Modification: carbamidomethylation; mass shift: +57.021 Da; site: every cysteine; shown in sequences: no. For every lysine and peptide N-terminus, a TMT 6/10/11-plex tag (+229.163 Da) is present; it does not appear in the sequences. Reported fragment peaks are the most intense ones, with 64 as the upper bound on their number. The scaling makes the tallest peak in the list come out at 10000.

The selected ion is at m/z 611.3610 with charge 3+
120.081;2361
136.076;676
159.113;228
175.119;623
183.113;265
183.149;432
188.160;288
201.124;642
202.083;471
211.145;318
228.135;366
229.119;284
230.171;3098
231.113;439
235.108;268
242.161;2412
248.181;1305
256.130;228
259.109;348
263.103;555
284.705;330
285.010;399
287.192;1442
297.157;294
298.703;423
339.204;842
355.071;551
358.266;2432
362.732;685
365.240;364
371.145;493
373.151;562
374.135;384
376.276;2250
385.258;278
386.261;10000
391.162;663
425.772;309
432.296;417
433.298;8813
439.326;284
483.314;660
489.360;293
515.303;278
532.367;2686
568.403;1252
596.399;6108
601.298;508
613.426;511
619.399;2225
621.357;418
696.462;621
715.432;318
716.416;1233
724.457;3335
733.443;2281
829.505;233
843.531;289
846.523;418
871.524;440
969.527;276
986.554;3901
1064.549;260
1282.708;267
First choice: GVPLQFDINSVGK
Est. probability: 99%
Elemental formula: C78[13C]8H140N18[15N]2O23 | Calculated monoisotopic mass: 1831.0609 Da | Error: +0.1 ppm | Intensity explained: 81% | Backbone bonds with an ion: 12 of 12 | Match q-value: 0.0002 | Organism: Homo sapiens | Observed mass: 1831.061 Da
Fragment matches: 120.081: imm F | 183.149: internal PL-CO | 201.124: internal DI-CO | 202.083: internal NS | 211.145: internal PL | 228.135: internal IN | 229.119: internal DI | 230.171: intact tag | 235.108: internal FD-CO | 263.103: internal FD | 287.192: b1 | 339.204: internal PLQ | 358.266: a2 | 376.276: y1 | 386.261: b2 | 391.162: internal QFD | 433.298: y2 | 483.314: b3 | 532.367: y3 | 568.403: a4 | 596.399: b4 | 601.298: internal PLQFD | 619.399: y4 | 696.462: a5 | 715.432: y5-H2O | 716.416: y5-NH3 | 724.457: b5 | 733.443: y5 | 829.505: y6-NH3 | 843.531: a6 | 846.523: y6 | 871.524: b6 | 969.527: b7-NH3 | 986.554: b7 | 1282.708: b10-H2O

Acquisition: The sample was taken from Homo sapiens. Sample details: material: lung tissue; clinical group: never-smoker lung adenocarcinoma without EGFR or ALK alteration; extract: tryptic peptides, high-pH reversed-phase fraction, global proteome; fraction: 16. Proteins were cut into peptides with trypsin. These are HCD spectra acquired on Q Exactive.